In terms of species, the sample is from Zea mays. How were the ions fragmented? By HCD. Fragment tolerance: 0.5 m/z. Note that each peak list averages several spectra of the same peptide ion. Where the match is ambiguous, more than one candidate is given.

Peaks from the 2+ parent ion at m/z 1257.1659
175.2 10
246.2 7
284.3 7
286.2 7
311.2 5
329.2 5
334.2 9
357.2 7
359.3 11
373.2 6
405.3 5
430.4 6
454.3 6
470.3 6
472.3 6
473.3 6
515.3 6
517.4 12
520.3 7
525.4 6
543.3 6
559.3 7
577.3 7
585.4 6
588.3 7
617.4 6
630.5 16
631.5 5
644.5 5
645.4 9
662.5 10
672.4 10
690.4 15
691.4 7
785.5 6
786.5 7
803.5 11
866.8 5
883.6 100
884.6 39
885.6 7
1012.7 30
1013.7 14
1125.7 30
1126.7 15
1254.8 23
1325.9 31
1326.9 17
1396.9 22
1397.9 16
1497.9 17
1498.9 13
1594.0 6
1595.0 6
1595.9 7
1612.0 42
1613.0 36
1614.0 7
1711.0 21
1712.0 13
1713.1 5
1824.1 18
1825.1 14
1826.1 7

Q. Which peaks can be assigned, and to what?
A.
- 175.2: y1+
- 246.2: y2+
- 334.2: b3+
- 359.3: y3+
- 405.3: b4+
- 430.4: y4+
- 517.4: y5+
- 520.3: b5+
- 559.3: b6-H2O+
- 577.3: b6+
- 630.5: y6+
- 631.5: y6+ M+1
- 662.5: a7+
- 672.4: b7-H2O+
- 690.4: b7+
- 691.4: b7+ M+1
- 785.5: b8-H2O+
- 786.5: y8+
- 803.5: b8+
- 883.6: y9+
- 884.6: y9+ M+1
- 1012.7: y10+
- 1013.7: y10+ M+1
- 1125.7: y11+
- 1126.7: y11+ M+1
- 1254.8: y12+
- 1325.9: y13+
- 1326.9: y13+ M+1
- 1396.9: y14+
- 1397.9: y14+ M+1
- 1497.9: y15+
- 1498.9: y15+ M+1
- 1594.0: y16-H2O+
- 1612.0: y16+
- 1613.0: y16+ M+1
- 1711.0: y17+
- 1712.0: y17+ M+1
- 1824.1: y18+
- 1825.1: y18+ M+1

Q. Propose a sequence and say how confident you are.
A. FADADGILVNTAAELEPGVLSAIAR
How sure: firm, 99%